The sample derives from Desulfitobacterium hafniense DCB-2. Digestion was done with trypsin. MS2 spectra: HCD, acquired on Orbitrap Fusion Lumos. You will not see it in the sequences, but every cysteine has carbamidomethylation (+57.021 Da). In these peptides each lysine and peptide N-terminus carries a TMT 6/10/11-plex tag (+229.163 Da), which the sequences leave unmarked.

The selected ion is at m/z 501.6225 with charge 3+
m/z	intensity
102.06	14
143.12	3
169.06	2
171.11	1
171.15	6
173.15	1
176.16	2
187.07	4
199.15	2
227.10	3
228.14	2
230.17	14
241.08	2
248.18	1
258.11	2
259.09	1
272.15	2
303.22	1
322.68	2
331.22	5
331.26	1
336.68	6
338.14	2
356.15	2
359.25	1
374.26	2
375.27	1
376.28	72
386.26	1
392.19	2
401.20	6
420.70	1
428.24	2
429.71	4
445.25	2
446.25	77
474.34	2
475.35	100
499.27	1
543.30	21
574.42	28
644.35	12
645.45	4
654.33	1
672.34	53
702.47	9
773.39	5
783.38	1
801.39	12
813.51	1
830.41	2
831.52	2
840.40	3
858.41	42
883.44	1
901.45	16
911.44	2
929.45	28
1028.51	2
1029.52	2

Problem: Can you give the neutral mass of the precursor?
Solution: 1501.846 Da [(m/z − 1.00728) × 3].

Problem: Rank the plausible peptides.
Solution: TDPEEGAVVK - almost certain

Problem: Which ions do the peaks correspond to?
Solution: 475.35 (y2), 446.25 (b2), 376.28 (y1), 672.34 (b4), 858.41 (b6), 574.42 (y3), 929.45 (b7), 543.30 (b3), 901.45 (a7), 230.17 (intact tag), 102.06 (immonium E), 801.39 (b5), 644.35 (a4), 702.47 (y5), 171.15 (VV-CO internal), 773.39 (a5), 331.22 (b1), 645.45 (y4), 187.07 (EG internal), 227.10 (PE internal), 143.12 (AV-CO internal), 840.40 (b6-H2O), 831.52 (y6), 830.41 (a6), 911.44 (b7-H2O), 1029.52 (b8+i), 169.06 (EG-H2O internal), 1028.51 (b8), 241.08 (EE-H2O internal), 428.24 (b2-H2O), 228.14 (GAV internal), 338.14 (PEE-H2O internal), 356.15 (PEE internal), 258.11 (EGA internal), 199.15 (VV internal), 303.22 (a1), 359.25 (y1-NH3), 783.38 (b5-H2O), 171.11 (AV internal), 813.51 (y6-H2O), 259.09 (EE internal), 654.33 (b4-H2O)

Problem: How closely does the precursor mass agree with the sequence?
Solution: Error in ppm: +4.2 (calculated m/z 501.6204).